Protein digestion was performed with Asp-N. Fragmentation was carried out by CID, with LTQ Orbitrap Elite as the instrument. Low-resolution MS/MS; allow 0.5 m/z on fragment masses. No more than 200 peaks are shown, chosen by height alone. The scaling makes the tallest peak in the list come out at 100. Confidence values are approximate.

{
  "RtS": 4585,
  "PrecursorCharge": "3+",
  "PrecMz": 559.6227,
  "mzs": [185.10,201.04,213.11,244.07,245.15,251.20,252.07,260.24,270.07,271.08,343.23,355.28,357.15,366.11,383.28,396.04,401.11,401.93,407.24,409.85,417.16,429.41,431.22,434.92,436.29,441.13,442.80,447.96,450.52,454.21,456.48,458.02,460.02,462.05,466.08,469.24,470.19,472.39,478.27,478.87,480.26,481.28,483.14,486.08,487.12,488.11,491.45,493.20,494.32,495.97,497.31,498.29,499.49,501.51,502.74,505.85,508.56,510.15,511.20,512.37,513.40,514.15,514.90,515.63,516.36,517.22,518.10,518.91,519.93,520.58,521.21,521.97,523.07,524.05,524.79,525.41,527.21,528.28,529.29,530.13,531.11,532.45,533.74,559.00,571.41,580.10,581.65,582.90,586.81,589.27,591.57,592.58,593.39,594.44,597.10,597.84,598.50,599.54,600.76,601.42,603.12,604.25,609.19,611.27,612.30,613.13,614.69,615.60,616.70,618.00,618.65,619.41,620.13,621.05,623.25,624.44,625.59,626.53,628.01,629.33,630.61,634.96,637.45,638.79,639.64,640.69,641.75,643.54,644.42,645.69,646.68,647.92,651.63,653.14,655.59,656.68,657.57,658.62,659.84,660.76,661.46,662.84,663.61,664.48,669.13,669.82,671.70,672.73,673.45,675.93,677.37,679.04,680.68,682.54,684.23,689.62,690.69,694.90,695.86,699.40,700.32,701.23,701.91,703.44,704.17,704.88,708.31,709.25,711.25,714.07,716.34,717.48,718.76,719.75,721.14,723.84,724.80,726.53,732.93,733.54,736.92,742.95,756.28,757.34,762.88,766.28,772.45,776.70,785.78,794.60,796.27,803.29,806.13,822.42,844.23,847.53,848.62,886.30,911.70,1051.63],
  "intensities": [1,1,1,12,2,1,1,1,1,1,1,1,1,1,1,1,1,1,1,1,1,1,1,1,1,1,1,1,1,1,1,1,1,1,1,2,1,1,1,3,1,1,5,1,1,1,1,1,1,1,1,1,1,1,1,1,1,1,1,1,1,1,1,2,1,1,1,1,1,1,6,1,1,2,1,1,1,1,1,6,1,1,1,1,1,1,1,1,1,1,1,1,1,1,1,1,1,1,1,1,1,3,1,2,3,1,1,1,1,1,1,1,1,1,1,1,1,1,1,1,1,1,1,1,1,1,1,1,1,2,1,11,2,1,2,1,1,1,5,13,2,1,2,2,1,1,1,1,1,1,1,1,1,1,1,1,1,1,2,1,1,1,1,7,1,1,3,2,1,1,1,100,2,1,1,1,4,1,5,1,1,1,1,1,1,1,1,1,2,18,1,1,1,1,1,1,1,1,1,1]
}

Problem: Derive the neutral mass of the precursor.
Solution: Result 1675.846 Da; calc: (m/z − 1.00728) × 3.

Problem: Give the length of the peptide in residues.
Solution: It contains 17 residues.

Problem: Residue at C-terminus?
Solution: Alanine (A).

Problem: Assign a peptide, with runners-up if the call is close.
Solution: DPGLAVRMASHANLPGA - 0.99

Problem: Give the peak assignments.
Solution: 717.48 = b14++ | 794.60 = b16++ | 660.76 = b13++ | 244.07 = y3 | 647.92 = y13++ | 530.13 = b16+++ | 732.93 = y15++ | 612.30 = y12++ | 708.31 = b14-H2O++

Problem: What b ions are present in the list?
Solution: b13, b14 and b16.

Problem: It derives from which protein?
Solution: Probable clathrin heavy chain (chc1, Q10161), residues 342 to 358.

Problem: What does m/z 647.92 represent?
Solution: The peak at m/z 647.92 is y13++: the last 13 residues (AVRMASHANLPGA), charge 2+.